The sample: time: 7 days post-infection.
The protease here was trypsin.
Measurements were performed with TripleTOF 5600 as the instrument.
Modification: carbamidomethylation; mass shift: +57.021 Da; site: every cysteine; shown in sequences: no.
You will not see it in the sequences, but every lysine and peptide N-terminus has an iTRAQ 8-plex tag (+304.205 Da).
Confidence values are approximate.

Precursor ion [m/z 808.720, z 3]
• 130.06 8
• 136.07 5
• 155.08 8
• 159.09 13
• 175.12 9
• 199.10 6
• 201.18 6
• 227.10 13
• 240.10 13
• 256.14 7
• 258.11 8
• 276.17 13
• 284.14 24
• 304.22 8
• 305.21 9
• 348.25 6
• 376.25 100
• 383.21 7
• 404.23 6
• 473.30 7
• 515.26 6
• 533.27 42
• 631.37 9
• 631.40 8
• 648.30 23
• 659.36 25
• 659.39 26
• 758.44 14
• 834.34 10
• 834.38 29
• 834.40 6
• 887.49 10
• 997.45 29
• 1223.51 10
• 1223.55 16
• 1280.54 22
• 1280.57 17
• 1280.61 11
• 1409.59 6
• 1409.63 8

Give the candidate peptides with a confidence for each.
APWVEQEGPEYWDEQTR
Certainty: high, 90%
Also possible: APWVEQEGPEYWDQETR (very low, 5%)

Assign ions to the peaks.
136.07,imm. Y
159.09,imm. W
175.12,y1+
240.10,int(EQ-H2O)
258.11,int(EQ)
276.17,y2+
348.25,a1+
376.25,b1+
383.21,int(PWV)
404.23,y3+
473.30,b2+
515.26,y4-H2O+
533.27,y4+
631.37,a3+
648.30,y5+
659.39,b3+
758.44,b4+
834.38,y6+
887.49,b5+
997.45,y7+
1223.55,y9+
1280.57,y10+
1409.59,y11+